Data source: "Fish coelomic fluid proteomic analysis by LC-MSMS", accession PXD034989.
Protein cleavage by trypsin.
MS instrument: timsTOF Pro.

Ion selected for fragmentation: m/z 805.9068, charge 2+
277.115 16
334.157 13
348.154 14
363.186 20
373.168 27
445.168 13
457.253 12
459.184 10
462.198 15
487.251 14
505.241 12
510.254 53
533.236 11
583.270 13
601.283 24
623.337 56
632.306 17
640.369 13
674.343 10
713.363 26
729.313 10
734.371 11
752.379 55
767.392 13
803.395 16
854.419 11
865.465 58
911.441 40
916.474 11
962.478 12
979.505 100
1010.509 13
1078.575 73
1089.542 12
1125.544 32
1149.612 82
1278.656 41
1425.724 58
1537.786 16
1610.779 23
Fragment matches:
- 979.505: y8
- 1149.612: y10
- 1078.575: y9
- 1425.724: y12
- 865.465: y7
- 623.337: y5
- 752.379: y6
- 510.254: y4
- 1278.656: y11
- 713.363: y12^2
- 363.186: y3
- 632.306: b6
- 277.115: internal-FE
- 462.198: b4
- 348.154: internal-FEA
- 445.168: b4-NH3
- 505.241: a5
- 962.478: y8-NH3
- 533.236: b5
- 734.371: y6-H2O
- 729.313: b7-NH3
What it could be:
- GQFEAVNLEIFESK - confident
Precursor error: +0.2 ppm | Matched intensity: 70%
Probably co-isolated: TGVDIDVGSALYASDK [z=2] - y5 583.270, b6 601.283, y7 767.392, y8 854.419, y9 911.441, y10 1010.509, y11 1125.544